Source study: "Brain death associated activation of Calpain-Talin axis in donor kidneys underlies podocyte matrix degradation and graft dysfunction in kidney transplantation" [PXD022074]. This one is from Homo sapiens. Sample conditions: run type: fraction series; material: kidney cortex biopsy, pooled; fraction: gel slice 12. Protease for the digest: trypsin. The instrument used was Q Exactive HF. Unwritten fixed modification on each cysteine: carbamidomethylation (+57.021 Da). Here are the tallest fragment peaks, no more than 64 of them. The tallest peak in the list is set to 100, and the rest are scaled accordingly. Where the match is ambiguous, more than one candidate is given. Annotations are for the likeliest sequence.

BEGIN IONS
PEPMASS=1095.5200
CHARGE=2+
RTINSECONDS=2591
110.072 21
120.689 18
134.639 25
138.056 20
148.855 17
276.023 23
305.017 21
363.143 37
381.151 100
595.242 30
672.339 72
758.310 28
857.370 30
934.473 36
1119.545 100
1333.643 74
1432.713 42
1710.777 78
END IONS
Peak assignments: [(672.339, "y(6)"), (934.473, "y(8)"), (1119.545, "y(11)"), (1333.643, "y(13)"), (1432.713, "y(14)"), (1710.777, "y(16)"), (381.151, "b(3)"), (595.242, "b(5)"), (758.310, "b(6)"), (857.370, "b(7)"), (363.143, "b(3)-H2O"), (110.072, "imm H")]
Ranked matches:
- NEHVDYVDVGGAYVGPTQNR: probable, 90%
Modified residues: none | Chemical formula: C94H140N28O33 | Monoisotopic mass: 2189.0138 Da | Matched intensity: 84% | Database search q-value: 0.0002 | Protein: Amine oxidase [flavin-containing] A (MAOA, P21397) | Precursor neutral mass: 2189.025 Da